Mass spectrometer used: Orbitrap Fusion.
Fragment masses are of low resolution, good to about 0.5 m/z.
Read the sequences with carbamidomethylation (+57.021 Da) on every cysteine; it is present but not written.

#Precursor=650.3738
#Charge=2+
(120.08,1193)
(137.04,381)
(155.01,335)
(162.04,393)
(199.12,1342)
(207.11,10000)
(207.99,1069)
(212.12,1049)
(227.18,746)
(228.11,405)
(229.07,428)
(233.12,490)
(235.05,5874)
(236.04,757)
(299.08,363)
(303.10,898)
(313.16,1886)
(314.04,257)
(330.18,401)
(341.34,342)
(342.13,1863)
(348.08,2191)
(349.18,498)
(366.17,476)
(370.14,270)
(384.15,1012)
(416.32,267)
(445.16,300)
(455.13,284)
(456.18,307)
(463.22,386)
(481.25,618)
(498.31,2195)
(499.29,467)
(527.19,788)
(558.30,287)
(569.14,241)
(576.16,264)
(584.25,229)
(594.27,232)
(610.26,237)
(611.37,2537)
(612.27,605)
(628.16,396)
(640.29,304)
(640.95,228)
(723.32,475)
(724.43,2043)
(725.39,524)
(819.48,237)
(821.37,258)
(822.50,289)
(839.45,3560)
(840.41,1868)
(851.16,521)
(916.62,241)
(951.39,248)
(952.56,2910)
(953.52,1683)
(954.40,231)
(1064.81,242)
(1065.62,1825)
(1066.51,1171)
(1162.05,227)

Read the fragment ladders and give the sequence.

Since the precursor at m/z 650.3738 has charge 2+, its neutral mass is 1298.733 Da.

With water plus a proton (19.018) as the starting point, the y ladder from the C-terminus reads:
y 155.01: +135.99 = residues not identified by this step
y 212.12: +57.11 = G
y 313.16: +101.04 = T
y 384.15: +70.99 = A
y 498.31: +114.16 = N
y 611.37: +113.06 = L/I
y 724.43: +113.06 = L/I
y 839.45: +115.02 = D
y 952.56: +113.11 = L/I
y 1065.62: +113.06 = L/I
The whole peptide (MH+) lies 234.12 above the last y ion, matching a gap, perhaps A + Y, or F + S, or H + P, or M(+15.99) + S

b ladder, read from the N-terminal end, beginning with a proton (1.007):
b2 235.05: +234.04 = a gap, perhaps A + Y, or F + S, or H + P, or M(+15.99) + S
b3 348.08: +113.03 = L/I
b5 576.16: +228.08 = a gap, perhaps D + L/I, or E + V, or M + P, or N + N
b 916.62: +340.46 = residues not identified by this step

Together the steps give {234.04}LLDLLNATG{135.99}, with each open stretch written as its mass. L is written for L/I.

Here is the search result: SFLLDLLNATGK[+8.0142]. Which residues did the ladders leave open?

234.04: SF, 234.100 by calculation
135.99: K[+8.0142], 136.109 by calculation
Its calculated mass is 1298.733 Da, and the precursor gives 1298.733.

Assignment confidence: 99%
Marked peaks:
y1	155.01
y2	212.12
y3	313.16
y4	384.15
y5	498.31
y6	611.37
y7	724.43
y8	839.45
y9	952.56
y10	1065.62
b2	235.05
b3	348.08
b5	576.16
b8	916.62
y1-18	137.04
y4-18	366.17
y5-17	481.25
y6-17	594.27
y8-18	821.37
y8-17	822.50
b3-18	330.18
b5-18	558.30
a2	207.11
Imm-F	120.08
y5 13C	499.29
y6 13C	612.27
y7 13C	725.39
y8 13C	840.41
y9 13C	953.52
y10 13C	1066.51